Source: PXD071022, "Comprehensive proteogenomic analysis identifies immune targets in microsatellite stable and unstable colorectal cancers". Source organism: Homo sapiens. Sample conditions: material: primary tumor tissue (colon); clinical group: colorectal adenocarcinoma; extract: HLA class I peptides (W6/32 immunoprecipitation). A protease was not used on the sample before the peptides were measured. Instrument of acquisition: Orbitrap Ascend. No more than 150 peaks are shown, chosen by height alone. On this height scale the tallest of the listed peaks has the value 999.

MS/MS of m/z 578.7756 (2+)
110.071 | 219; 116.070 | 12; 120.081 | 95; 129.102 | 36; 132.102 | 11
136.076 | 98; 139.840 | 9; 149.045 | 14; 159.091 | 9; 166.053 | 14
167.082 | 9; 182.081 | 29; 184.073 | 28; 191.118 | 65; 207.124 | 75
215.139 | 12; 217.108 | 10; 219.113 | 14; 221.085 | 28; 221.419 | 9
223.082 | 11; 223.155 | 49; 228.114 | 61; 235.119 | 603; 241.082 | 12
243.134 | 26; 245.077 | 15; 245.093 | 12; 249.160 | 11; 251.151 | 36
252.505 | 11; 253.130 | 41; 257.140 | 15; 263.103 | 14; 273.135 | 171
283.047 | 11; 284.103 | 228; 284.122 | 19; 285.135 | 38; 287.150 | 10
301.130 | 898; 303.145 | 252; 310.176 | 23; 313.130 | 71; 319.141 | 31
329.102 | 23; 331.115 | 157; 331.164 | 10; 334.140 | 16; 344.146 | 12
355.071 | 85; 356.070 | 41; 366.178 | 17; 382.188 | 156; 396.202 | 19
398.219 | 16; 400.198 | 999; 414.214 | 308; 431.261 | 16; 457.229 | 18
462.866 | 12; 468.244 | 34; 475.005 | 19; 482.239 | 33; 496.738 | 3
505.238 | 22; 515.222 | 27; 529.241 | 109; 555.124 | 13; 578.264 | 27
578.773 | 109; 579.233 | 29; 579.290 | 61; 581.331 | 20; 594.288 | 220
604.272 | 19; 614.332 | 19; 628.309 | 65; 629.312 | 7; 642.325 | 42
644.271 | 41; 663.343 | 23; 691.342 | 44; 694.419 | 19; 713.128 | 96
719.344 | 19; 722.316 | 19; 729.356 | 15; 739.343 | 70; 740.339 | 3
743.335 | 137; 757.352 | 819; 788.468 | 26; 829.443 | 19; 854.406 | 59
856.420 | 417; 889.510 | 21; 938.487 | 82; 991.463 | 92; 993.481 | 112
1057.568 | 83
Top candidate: YHIDLDPHF
Confidence in the match: secure
Modifications: none | Calculated mass: 1155.5349 Da | Intensity explained: 73% | Bonds covered: 8 of 8 | Protein: Casein kinase II subunit alpha' (CSNK2A2, P19784) | Order not fixed by the main ion series: none
Fragment assignments: 303.145 (y2), 400.198 (y3), 515.222 (y4), 628.309 (y5), 743.335 (y6), 856.420 (y7), 993.481 (y8), 301.130 (b2), 414.214 (b3), 529.241 (b4), 642.325 (b5), 757.352 (b6), 854.406 (b7), 991.463 (b8), 285.135 (y2-H2O), 382.188 (y3-H2O), 396.202 (b3-H2O), 739.343 (b6-H2O), 273.135 (a2), 614.332 (a5), 729.356 (a6), 578.773 (precursor 2+), 207.124 (internal PH-CO), 223.155 (internal HI-CO), 235.119 (internal PH), 251.151 (internal HI), 344.146 (internal DLD), 366.178 (internal HID), 457.229 (internal IDLD), 110.071 (H immonium), 120.081 (F immonium), 136.076 (Y immonium), 629.312 (y5 M+1)